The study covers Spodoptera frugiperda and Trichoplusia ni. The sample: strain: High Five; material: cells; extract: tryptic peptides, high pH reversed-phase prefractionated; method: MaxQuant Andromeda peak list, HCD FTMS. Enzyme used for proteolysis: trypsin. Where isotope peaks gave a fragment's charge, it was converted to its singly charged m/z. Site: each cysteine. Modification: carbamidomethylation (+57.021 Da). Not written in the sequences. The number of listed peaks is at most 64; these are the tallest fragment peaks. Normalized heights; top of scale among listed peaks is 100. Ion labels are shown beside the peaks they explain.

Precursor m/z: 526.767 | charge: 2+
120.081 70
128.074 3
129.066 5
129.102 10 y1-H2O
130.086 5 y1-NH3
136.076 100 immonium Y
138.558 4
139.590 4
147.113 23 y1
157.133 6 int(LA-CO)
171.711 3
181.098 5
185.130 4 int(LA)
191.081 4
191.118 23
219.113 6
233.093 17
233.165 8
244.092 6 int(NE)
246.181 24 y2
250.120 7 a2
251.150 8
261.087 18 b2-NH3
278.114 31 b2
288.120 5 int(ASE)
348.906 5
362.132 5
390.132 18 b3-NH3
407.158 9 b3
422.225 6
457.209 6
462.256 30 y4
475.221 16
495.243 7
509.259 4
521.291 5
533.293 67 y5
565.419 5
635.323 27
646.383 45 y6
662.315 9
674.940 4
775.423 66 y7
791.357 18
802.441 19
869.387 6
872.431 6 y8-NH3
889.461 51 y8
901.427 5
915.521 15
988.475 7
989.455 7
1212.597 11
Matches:
  YNELASEVK (prob. 0.99)
Elemental formula: C46H73N11O17
Theoretical neutral mass: 1051.5186 Da